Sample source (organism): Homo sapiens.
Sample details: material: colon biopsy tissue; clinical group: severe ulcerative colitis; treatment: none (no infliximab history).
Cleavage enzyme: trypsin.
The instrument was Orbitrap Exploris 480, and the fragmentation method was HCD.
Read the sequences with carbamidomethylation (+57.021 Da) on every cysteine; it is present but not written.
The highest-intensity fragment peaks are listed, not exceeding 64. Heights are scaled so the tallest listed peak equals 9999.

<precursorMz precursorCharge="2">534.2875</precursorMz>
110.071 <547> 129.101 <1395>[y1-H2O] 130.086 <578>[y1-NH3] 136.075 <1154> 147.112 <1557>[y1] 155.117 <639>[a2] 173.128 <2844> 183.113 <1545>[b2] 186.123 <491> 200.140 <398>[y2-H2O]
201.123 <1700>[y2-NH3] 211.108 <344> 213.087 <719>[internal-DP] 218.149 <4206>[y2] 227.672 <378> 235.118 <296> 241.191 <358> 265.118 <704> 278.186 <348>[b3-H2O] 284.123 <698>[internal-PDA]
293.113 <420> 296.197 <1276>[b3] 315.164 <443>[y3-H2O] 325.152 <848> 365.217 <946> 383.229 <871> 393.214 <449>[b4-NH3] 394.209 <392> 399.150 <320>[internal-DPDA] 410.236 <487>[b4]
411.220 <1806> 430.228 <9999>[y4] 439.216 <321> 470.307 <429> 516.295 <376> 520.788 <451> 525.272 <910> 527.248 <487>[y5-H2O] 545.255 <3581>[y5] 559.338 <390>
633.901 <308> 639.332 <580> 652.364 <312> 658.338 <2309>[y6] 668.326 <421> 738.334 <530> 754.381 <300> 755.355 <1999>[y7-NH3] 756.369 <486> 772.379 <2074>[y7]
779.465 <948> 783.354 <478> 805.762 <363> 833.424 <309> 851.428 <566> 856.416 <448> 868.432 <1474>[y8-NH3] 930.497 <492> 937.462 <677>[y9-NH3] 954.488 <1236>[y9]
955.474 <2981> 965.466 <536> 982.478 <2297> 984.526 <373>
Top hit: LS(-h2o)LNIDPDAK 0.80; else something else 0.20
Measured neutral mass: 1066.560 Da